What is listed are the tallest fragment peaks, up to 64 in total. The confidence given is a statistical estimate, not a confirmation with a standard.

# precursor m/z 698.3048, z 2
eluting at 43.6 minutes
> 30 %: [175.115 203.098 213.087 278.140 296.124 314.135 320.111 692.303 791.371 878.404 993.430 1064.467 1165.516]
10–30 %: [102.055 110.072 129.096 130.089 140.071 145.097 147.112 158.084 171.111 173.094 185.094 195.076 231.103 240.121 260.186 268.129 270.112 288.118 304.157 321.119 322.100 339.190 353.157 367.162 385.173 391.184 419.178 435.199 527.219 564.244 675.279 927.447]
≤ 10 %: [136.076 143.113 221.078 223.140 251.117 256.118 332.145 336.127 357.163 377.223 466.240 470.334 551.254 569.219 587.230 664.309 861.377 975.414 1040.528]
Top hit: ETTADSVQEMER (0.99)
Mods: none; Formula: C54H90N16O25S; Precursor mass error: -2.4 ppm; Explained intensity: 45%; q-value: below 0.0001; Species: Gallus gallus; Residues the ladder does not order: E1-T2, M10-R12
What each peak is:
mz,ion
102.06,a1
145.10,int(TA-CO)
173.09,int(TA)
213.09,b2-H2O
288.12,int(TAD)
314.14,b3-H2O
332.15,b3
385.17,b4-H2O
435.20,y3
564.24,y4
587.23,b6-H2O
675.28,y5-NH3
692.30,y5
791.37,y6
861.38,y7-NH3
878.40,y7
975.41,y8-H2O
993.43,y8
1064.47,y9
1165.52,y10

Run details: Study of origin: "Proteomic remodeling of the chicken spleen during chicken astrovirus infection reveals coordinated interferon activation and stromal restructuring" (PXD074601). The specimen is from Gallus gallus. The sample: strain: specific-pathogen-free White Leghorn; material: spleen; time: 4 days post-infection. Proteins were proteolysed with trypsin. Acquired on Q Exactive.